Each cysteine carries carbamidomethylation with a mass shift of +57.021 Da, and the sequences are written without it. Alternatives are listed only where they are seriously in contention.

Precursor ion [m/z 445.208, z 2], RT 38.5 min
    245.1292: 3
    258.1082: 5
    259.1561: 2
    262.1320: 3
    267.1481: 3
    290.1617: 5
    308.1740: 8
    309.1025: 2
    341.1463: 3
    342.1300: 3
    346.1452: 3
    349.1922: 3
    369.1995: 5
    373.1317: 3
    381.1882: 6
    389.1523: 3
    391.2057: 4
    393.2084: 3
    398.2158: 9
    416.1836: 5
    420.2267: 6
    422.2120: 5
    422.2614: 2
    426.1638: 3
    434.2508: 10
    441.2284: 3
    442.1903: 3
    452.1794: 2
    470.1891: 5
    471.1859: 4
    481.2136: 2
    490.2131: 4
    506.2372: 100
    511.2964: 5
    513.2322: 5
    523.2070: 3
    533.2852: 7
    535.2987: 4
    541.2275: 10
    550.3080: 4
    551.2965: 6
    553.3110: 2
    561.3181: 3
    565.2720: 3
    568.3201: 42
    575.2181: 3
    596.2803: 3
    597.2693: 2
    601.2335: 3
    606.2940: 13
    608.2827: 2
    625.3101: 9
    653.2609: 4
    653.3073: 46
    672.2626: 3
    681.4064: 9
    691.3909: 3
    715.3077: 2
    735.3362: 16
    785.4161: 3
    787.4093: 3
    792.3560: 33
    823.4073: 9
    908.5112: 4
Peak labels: 349.1922 [y3] | 420.2267 [y4] | 606.2940 [y6] | 735.3362 [y7] | 792.3560 [y8] | 341.1463 [b4] | 470.1891 [b5] | 541.2275 [b6] | 672.2626 [b7] | 452.1794 [b5-H2O] | 513.2322 [a6]
Candidate sequences:
#1 PGEGEAMAK	0.99
Formula: C36H60N10O14S
Termini: one end was not made by the enzyme

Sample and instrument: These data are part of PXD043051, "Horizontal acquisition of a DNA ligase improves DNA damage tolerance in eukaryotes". This one is from Adineta vaga. Sample conditions: material: whole animal soluble protein extract. Enzyme used for proteolysis: trypsin. MS instrument: timsTOF Pro.